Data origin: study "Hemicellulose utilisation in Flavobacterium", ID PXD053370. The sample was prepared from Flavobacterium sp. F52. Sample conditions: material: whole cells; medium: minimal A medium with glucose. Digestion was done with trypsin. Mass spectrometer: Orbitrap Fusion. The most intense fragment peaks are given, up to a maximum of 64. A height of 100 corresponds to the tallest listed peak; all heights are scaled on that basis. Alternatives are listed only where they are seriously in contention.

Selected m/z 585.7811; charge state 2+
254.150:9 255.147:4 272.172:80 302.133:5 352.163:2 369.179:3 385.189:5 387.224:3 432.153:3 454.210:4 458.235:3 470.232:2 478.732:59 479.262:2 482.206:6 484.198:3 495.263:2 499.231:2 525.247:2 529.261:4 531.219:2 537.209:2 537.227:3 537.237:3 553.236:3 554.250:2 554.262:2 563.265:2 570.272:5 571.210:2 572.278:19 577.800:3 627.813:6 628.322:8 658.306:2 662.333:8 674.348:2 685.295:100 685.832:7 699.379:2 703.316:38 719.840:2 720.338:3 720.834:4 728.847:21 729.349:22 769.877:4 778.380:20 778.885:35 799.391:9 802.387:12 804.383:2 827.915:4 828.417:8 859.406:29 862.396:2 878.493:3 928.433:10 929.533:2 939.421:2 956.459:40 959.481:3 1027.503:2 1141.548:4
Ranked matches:
#1 DVPGVMNADPR (confidence 0.99)
Calculated mass: 1169.5499 Da
Share of listed intensity explained: 47%
Bonds covered: 7 of 10
Residues whose order the peaks leave open: D1-V2, A8-D9, P10-R11
Peak identities: 254.150 (int(VPG)); 255.147 (y2-NH3); 272.172 (y2); 352.163 (y6²⁺); 369.179 (b4); 385.189 (int(PGVM)); 432.153 (int(MNAD)); 458.235 (y4); 478.732 (y9²⁺); 499.231 (int(PGVMN)); 554.262 (y5-H2O); 570.272 (int(PGVMNA)); 572.278 (y5); 703.316 (y6); 802.387 (y7); 859.406 (y8); 956.459 (y9)